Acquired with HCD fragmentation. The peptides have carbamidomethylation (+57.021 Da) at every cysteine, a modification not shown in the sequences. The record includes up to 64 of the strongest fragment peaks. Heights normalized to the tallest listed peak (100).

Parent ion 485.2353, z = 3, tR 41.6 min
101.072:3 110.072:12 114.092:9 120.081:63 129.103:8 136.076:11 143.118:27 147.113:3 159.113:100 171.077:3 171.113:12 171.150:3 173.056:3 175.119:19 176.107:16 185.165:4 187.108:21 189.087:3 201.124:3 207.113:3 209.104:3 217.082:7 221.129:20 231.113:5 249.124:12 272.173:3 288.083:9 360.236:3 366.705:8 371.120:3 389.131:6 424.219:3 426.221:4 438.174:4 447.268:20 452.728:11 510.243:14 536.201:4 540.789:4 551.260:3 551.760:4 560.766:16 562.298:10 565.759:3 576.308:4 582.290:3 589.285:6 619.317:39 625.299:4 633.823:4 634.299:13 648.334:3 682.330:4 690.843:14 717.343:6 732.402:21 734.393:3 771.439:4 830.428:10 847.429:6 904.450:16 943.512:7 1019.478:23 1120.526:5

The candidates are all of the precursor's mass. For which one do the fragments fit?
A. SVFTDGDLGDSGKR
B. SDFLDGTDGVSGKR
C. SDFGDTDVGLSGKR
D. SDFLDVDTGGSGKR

SVFTDGDLGDSGKR, listed as A.

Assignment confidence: 0.99
Matched peaks:
- Imm-F, 120.08
- int LG-CO, 143.12
- a2, 159.11
- int LG, 171.11
- int DG, 173.06
- y1, 175.12
- b2, 187.11
- int TD-CO, 189.09
- int TD, 217.08
- int FT-CO, 221.13
- int FT-H2O, 231.11
- int FT, 249.12
- int DGD, 288.08
- y3, 360.24
- y7(2+), 366.71
- int TDGD, 389.13
- y8(2+), 424.22
- y4, 447.27
- y9(2+), 452.73
- y10(2+), 510.24
- y11-H2O(2+), 551.76
- y11(2+), 560.77
- y5, 562.30
- y6, 619.32
- y12-H2O(2+), 625.30
- y12(2+), 634.30
- y7, 732.40
- y8, 847.43
- y9, 904.45
- y10, 1019.48
- y11, 1120.53